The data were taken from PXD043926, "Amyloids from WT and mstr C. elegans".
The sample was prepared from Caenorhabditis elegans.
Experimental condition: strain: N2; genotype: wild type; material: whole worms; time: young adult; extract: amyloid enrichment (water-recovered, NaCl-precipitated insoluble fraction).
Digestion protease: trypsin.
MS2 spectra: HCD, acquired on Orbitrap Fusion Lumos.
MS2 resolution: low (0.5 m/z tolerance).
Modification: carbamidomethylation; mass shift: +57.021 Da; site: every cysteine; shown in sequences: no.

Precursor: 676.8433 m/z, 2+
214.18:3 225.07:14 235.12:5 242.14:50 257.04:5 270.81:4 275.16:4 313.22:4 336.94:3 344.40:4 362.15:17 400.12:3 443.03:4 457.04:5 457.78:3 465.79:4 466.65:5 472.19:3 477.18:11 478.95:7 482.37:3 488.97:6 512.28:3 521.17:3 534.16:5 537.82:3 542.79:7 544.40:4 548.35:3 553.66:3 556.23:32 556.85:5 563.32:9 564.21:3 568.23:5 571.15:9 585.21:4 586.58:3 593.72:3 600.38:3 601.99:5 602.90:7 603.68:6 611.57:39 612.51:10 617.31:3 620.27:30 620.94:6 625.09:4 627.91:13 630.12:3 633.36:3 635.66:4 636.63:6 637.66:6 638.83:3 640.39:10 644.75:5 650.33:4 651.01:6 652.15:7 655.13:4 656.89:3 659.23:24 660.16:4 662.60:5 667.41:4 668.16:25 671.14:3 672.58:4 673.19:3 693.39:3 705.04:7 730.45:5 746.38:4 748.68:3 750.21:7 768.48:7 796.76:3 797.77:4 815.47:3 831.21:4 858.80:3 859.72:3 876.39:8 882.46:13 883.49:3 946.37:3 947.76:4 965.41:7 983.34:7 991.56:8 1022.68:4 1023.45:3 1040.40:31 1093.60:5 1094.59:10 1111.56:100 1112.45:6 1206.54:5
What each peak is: 275.16 is y2 +QK; 362.15 is y3 +S; 477.18 is y4 +D; 640.39 is y5 +Y; 768.48 is y6 +K; 882.46 is y7 +N; 1040.40 is y9 +GT; 1111.56 is y10 +A; 556.23 is y10^2; 620.27 is y11^2 +Q; 242.14 is b2 +LQ; 313.22 is b3 +A; 585.21 is b6 +GTN; 876.39 is b8 +KY; 991.56 is b9 +D; 1206.54 is b11 +SQ; 1093.60 is y10-H2O; 1094.59 is y10-NH3; 611.57 is y11-H2O^2; 225.07 is b2-NH3; 568.23 is b6-NH3; 214.18 is a2; 668.16 is precursor-H2O^2; 883.49 is y7 isotope; 1112.45 is y10 isotope
Plausible peptides:
#1 LQAGTNKYDSQK, high, 99%
Calculated mass: 1351.6732 Da; Mass error: -0.8 ppm; Share of listed intensity explained: 55%; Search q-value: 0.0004; Protein: Protein unc-87 (unc-87, P37806); Residues: 340-351; Taxon: Caenorhabditis elegans; Observed mass: 1351.672 Da